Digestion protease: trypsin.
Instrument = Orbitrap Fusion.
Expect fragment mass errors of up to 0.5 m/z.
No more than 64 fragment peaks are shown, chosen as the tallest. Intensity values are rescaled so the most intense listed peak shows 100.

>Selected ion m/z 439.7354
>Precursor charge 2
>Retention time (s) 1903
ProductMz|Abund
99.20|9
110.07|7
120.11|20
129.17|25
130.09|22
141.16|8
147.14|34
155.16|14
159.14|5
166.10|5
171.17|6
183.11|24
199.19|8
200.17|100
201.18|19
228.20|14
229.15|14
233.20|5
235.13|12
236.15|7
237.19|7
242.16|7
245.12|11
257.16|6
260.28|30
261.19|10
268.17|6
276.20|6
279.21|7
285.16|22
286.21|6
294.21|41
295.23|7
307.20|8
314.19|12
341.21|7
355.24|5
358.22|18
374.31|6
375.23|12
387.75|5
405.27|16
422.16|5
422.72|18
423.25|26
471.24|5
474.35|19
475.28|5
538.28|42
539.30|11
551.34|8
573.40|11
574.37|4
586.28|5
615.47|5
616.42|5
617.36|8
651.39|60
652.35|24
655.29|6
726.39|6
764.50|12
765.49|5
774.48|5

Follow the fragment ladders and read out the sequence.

Taking the precursor at m/z 439.7354 with its charge of 2+, we get a neutral mass of 877.456 Da.

y series | from C-terminus | start H2O + H+ (19.018):
y1 147.14: +128.12 = K/Q
y2 294.21: +147.07 = F
y3 423.25: +129.04 = E
y4 538.28: +115.03 = D
y5 651.39: +113.11 = L/I
y6 764.50: +113.11 = L/I
Last y -> MH+ (whole peptide): 113.96 = N

b series from the N-terminal end, starting value H+ (1.007):
b2 228.20: +227.19 = a gap consistent with A + R, or K/Q + V, or L/I + N
b3 341.21: +113.01 = L/I

This spectrum was matched to NLLDEFK, which has a computed mass of 877.455 Da. These steps cannot tell L from I or K from Q.

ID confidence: 99%
Peak annotations: imm(F) (120.11), y(1)-H2O+ (129.17), y(1)+ (147.14), a(2)+ (200.17), b(2)+ (228.20), y(2)-H2O+ (276.20), y(2)+ (294.21), b(3)+ (341.21), y(3)-H2O+ (405.27), y(3)+ (423.25), y(4)+ (538.28), y(4)+ isotope (539.30), y(5)+ (651.39), y(5)+ isotope (652.35), y(6)+ (764.50), y(6)+ isotope (765.49)